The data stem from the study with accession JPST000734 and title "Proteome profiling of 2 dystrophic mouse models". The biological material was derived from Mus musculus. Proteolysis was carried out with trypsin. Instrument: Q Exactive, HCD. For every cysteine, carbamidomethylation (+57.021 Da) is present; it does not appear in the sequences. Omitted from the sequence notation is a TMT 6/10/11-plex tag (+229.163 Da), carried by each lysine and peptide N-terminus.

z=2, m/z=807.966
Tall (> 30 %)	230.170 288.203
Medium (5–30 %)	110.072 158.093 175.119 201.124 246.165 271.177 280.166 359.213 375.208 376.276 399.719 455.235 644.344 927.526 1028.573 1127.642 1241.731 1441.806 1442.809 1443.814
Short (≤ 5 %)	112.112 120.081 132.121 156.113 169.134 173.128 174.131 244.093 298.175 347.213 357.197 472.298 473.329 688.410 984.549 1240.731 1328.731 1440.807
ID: no confident match